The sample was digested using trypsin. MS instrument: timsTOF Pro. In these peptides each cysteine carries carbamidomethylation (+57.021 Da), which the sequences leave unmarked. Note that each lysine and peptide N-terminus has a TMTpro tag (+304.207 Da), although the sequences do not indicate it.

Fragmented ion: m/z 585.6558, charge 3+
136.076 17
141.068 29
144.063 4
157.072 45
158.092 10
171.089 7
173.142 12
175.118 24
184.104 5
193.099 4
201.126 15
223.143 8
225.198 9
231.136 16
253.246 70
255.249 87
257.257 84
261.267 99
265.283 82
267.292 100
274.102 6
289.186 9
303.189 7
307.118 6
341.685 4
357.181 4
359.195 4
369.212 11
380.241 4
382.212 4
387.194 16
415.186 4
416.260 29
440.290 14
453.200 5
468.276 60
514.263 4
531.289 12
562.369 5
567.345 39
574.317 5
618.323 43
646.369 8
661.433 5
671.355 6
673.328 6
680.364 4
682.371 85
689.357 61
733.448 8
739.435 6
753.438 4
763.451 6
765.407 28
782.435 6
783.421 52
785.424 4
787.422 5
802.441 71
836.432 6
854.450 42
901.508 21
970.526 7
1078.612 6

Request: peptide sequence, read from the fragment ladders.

The neutral mass of the precursor (m/z 585.6558, 3+) is 1753.946 Da.

Stepping through the y ions from the C-terminus, beginning from water plus a proton (19.018):
y1 175.118: +156.100 = R
y3 416.260: +241.142 = a gap that fits L/I + Q (order open)
y4 531.289: +115.029 = D
y5 618.323: +87.034 = S
y6 689.357: +71.034 = A
y7 802.441: +113.084 = L/I
y8 901.508: +99.067 = V
Mass difference, last y ion to MH+: 853.44 = a gap, left open

b ions read from the N-terminal end; the starting point is a proton (1.007):
b1 468.276: +467.269 = Y with the terminal +304.21
b2 567.345: +99.069 = V
b3 682.371: +115.026 = D
b4 783.421: +101.050 = T
b5 854.450: +71.029 = A

That gives YVDTAVLASD[241.142 Da]R; these steps do not settle the rest. Any L could be I.

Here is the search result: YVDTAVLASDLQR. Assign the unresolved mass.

241.142 Da is LQ, whose residues add up to 241.143.
The peptide's calculated mass is 1753.954 Da.

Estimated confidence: very high, 99%
Fragment annotation:
136.076  imm(Y)
158.092  y1-NH3
175.118  y1
274.102  int(ASD)
416.260  y3
468.276  b1
514.263  y4-NH3
531.289  y4
567.345  b2
618.323  y5
682.371  b3
689.357  y6
765.407  b4-H2O
783.421  b4
802.441  y7
854.450  b5
901.508  y8